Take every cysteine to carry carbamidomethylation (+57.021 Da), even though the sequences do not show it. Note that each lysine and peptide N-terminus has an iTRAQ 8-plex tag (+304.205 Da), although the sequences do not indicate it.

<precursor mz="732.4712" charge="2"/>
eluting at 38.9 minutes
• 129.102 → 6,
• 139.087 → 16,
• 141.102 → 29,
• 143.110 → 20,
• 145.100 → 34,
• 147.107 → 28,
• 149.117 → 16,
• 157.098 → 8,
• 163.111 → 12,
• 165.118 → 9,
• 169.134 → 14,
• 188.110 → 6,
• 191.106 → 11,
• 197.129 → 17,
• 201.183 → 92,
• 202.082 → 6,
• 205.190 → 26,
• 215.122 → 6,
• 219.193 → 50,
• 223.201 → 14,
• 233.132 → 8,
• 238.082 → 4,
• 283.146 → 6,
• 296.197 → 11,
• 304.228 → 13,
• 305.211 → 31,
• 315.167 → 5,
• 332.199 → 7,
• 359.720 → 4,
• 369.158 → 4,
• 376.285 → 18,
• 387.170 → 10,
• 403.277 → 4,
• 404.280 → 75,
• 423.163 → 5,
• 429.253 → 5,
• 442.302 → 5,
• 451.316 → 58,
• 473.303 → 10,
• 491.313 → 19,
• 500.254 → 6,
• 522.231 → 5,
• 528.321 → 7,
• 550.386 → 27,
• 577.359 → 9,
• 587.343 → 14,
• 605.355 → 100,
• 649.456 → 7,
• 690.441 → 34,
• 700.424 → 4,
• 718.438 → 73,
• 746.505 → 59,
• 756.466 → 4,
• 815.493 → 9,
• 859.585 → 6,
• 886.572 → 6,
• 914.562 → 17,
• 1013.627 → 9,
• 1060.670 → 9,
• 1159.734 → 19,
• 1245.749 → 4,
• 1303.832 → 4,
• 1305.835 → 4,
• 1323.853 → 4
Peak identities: b3 = 605.355 | b1 = 404.280 | b4 = 718.438 | y4 = 746.505 | y1 = 451.316 | a4 = 690.441 | intact tag = 305.211 | y2 = 550.386 | b2 = 491.313 | a1 = 376.285 | b6 = 914.562 | int. PV = 197.129 | int. PV-CO = 169.134 | b3-H2O = 587.343 | int. PVV = 296.197 | b2-H2O = 473.303 | b5 = 815.493 | b7 = 1013.627 | y7 = 1060.670 | a3 = 577.359 | y3 = 649.456 | int. SN = 202.082 | y5 = 859.585 | int. SNL = 315.167 | b4-H2O = 700.424
Interpretation: VSNLPVVK [99%]
Modifications: only the fixed ones | Molecular formula: C53[13C]14H118N16[15N]2O17 | Theoretical neutral mass: 1462.9333 Da | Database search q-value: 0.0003 | Source protein: Glutathione S-transferase (GSTA3, A0A068B4V9) | Residues: 188-195 | Neutral mass: 1462.928 Da | Order taken from the database: none

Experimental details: Species of origin: Capra hircus. The sample: strain: Anhui white goat; material: ovary; itraq mix: prepubertal and pubertal ovaries. The proteins had been digested by trypsin. Instrument for these spectra: Q Exactive HF.